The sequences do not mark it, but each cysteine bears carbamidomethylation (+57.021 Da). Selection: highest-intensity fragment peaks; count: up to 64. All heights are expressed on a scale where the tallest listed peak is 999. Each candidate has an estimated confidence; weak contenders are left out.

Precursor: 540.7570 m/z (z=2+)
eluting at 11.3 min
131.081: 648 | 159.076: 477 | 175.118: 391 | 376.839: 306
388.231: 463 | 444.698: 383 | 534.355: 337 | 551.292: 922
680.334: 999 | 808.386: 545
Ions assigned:
- 175.118: y1
- 388.231: y4
- 551.292: y5
- 680.334: y6
- 808.386: y7
- 159.076: b2
- 131.081: a2
Best match: SANQEYAAAR
Estimated probability: 0.99
Competing matches: none in contention
Calculated monoisotopic mass: 1079.4996 Da | Intensity explained: 81% | Backbone bonds with an ion: 6 of 9 | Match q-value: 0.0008 | Protein: S5 DRBM domain-containing protein (sel-1, G5EFG0) | Residues: 544-553 | Protein's organism: Caenorhabditis elegans | Observed mass: 1079.499 Da | Stretches of unproven order: S1-A2

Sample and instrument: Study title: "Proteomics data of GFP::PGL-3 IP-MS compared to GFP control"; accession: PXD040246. Source organism: Caenorhabditis elegans. The sample: material: embryos; treatment: heat stress (26 °C); extract: GFP-Trap immunoprecipitation. The protease used was trypsin. MS instrument: Orbitrap Exploris 480 | fragmentation: HCD.